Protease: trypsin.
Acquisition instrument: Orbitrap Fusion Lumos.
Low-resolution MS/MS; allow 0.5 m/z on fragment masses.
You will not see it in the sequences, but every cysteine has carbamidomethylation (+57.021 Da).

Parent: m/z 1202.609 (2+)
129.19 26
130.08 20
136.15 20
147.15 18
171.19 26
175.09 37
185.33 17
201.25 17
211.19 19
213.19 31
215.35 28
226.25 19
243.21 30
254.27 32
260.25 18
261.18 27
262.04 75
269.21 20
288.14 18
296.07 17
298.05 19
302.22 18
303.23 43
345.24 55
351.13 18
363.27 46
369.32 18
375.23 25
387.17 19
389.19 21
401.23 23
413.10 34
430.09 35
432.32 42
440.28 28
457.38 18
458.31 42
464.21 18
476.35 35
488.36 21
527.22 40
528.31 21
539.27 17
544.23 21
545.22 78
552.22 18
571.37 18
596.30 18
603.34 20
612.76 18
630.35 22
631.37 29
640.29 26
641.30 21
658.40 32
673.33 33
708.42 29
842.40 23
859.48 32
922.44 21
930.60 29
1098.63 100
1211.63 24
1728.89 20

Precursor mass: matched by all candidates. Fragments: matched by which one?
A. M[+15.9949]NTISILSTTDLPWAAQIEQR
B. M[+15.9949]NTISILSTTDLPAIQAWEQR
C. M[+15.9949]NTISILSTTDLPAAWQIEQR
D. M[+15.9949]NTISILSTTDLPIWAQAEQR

M[+15.9949]NTISILSTTDLPAAWQIEQR (C).

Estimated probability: 99%
Identified fragments: 175.09 is y(1) +R | 303.23 is y(2) +Q | 432.32 is y(3) +E | 545.22 is y(4) +I | 673.33 is y(5) +Q | 859.48 is y(6) +W | 930.60 is y(7) +A | 1098.63 is y(9) +PA | 1211.63 is y(10) +L | 1728.89 is y(15) | 262.04 is b(2) +M[+15.9949]N | 363.27 is b(3) +T | 476.35 is b(4) +I | 842.40 is y(6)-NH3 | 345.24 is b(3)-H2O | 458.31 is b(4)-H2O | 658.40 is b(6)-H2O